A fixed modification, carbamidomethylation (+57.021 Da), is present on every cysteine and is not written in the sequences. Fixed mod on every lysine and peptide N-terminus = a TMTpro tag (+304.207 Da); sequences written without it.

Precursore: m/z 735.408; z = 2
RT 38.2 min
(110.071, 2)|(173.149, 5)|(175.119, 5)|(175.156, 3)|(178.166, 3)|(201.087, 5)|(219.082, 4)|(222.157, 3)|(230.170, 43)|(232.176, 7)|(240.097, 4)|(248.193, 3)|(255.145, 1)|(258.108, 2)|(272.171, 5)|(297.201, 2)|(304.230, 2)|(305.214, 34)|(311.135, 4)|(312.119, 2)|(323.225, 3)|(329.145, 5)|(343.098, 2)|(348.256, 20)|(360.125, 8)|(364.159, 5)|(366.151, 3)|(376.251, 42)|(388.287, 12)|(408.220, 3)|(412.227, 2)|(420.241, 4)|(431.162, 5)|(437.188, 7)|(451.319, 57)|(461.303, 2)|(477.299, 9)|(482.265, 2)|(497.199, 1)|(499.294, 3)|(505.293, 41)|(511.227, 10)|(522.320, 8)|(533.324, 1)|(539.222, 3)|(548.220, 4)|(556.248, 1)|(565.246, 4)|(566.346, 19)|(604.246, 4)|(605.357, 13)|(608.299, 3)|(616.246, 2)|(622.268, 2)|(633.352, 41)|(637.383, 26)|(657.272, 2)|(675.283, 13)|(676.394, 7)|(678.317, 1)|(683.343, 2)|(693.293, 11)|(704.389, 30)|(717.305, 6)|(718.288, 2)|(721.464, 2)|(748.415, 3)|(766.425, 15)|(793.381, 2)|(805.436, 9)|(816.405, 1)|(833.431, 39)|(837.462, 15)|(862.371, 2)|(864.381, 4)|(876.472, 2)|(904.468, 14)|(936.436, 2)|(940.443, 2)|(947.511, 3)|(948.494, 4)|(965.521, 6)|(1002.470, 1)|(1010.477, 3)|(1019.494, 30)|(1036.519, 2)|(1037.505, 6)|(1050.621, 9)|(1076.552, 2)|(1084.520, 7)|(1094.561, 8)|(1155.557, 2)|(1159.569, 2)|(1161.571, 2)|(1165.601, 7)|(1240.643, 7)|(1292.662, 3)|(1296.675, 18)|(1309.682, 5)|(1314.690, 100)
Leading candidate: AEQAEADK [99%]
Monoisotopic mass: 1468.8019 Da; Share of listed intensity explained: 55%; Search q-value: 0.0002; Residues whose order the peaks leave open: none
Fragment assignments:
201.087  int(AE)
240.097  int(EQ-H2O)
258.108  int(EQ)
305.214  whole tag
311.135  int(EQA-H2O)
329.145  int(EQA)
348.256  a1
376.251  b1
451.319  y1
477.299  a2
505.293  b2
566.346  y2
605.357  a3
633.352  b3
637.383  y3
676.394  a4
704.389  b4
748.415  y4-H2O
766.425  y4
805.436  a5
816.405  b5-NH3
833.431  b5
837.462  y5
876.472  a6
904.468  b6
947.511  y6-H2O
948.494  y6-NH3
965.521  y6
1002.470  b7-NH3
1019.494  b7
1076.552  y7-H2O
1094.561  y7

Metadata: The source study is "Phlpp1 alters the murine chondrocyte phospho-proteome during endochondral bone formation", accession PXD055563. Organism(s): Mus musculus. Recorded for this sample: material: chondrocytes; extract: total protein (unenriched); fraction: 02. The protease here was trypsin. What were the spectra measured on? Orbitrap Fusion Lumos.